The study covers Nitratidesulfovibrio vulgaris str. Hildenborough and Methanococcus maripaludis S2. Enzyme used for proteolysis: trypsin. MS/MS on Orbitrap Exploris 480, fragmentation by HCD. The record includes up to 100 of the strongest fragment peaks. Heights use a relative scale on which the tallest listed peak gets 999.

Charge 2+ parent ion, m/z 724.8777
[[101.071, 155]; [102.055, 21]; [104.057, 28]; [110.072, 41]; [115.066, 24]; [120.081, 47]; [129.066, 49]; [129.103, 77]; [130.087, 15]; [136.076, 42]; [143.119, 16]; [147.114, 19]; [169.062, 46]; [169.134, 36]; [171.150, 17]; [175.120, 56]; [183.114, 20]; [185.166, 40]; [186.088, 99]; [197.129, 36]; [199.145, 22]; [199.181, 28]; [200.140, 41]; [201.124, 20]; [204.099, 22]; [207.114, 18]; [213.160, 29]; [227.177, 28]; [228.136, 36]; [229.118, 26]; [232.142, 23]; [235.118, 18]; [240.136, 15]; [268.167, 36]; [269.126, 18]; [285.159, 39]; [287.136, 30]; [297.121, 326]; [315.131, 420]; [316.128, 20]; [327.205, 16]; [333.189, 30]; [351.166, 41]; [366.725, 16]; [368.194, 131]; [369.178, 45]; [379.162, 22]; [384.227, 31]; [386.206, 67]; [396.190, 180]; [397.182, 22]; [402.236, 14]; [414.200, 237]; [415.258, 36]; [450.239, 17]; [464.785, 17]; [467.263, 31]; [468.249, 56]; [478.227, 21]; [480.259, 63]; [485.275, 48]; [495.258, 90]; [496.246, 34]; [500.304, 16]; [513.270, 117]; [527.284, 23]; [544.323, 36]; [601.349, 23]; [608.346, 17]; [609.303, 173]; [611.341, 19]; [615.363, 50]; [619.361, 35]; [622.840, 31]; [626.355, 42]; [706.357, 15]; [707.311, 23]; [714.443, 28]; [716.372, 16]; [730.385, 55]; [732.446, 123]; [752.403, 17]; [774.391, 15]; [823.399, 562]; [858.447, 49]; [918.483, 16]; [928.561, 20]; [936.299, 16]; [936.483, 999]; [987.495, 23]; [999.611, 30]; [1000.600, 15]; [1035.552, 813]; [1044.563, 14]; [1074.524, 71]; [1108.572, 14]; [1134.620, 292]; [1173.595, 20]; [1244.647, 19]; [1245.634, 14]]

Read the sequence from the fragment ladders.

The neutral mass is 1447.741 Da for the 2+ precursor at m/z 724.8777.

For the y series, read from the C-terminus and start from water plus a proton (19.018):
y1 175.120: +156.102 = R
y2 232.142: +57.022 = G
y3 333.189: +101.047 = T
y4 480.259: +147.070 = F
y5 609.303: +129.044 = E
y7 823.399: +214.096 = possibly D + V
y8 936.483: +113.084 = L/I
y9 1035.552: +99.069 = V
y10 1134.620: +99.068 = V
How far from the last y ion to MH+? 314.13 = possibly Q + W

b ions in order from the N-terminus, measured from a proton (1.007):
b? 315.131: +314.124 = possibly Q + W
b? 414.200: +99.069 = V
b? 513.270: +99.070 = V
b? 626.355: +113.085 = L/I

Putting the steps together: [314.124 Da]VVL[214.096 Da]EFTGR. This is not a full sequence. Each L may be isoleucine.

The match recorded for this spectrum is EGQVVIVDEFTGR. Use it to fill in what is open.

314.124: EGQ, 314.123 by calculation
214.096: VD, 214.095 by calculation
The peptide's calculated mass is 1447.731 Da.

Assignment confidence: 99%
Peak annotations:
* 101.071 = imm Q
* 102.055 = a1
* 120.081 = imm F
* 169.062 = b2-H2O
* 171.150 = VV-CO internal
* 175.120 = y1
* 185.166 = VI-CO internal
* 186.088 = GQ internal
* 199.145 = VV internal
* 200.140 = QV-CO internal
* 213.160 = VI internal
* 228.136 = QV internal
* 232.142 = y2
* 285.159 = GQV internal
* 287.136 = a3
* 297.121 = b3-H2O
* 315.131 = b3
* 327.205 = QVV internal
* 333.189 = y3
* 384.227 = GQVV internal
* 386.206 = a4
* 396.190 = b4-H2O
* 414.200 = b4
* 480.259 = y4
* 485.275 = a5
* 495.258 = b5-H2O
* 496.246 = b5-NH3
* 513.270 = b5
* 608.346 = b6-H2O
* 609.303 = y5
* 622.840 = y11-H2O^2
* 626.355 = b6
* 823.399 = y7
* 936.483 = y8
* 1035.552 = y9
* 1134.620 = y10
Further peaks fit a co-eluting peptide: HPALSIIPVAVSEQDAGALQR, 3+, precursor 724.74. Ions: b2 235.118, y5 544.323, y6 615.363, b6 619.361, y7 730.385, b7 732.446, y8 858.447, b9 928.561, y9 987.495, y10 1074.524, y11 1173.595